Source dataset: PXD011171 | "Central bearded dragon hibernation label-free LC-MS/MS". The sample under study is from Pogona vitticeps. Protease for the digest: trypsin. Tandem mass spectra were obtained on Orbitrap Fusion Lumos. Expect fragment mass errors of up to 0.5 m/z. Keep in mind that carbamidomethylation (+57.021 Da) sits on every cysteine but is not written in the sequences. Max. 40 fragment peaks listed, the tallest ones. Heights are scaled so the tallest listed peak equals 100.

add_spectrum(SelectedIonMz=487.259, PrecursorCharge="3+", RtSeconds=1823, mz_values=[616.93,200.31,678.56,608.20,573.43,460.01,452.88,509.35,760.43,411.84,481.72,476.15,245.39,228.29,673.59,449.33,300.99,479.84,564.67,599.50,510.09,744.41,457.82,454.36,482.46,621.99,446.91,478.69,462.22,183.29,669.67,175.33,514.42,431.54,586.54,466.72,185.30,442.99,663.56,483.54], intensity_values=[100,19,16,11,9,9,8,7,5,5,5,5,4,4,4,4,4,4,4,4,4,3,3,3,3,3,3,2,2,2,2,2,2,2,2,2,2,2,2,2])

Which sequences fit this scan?
NISQVGKEDGTRR (confident)

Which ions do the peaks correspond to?
ion	m/z
a2	200.31
b2	228.29
y8^2	460.01
y9^2	509.35
y10^2	573.43
b6	599.50
y11-H2O^2 or y11-NH3^2	608.20
y11^2	616.93
y12^2	673.59

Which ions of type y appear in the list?
y8, y9, y10, y11 and y12.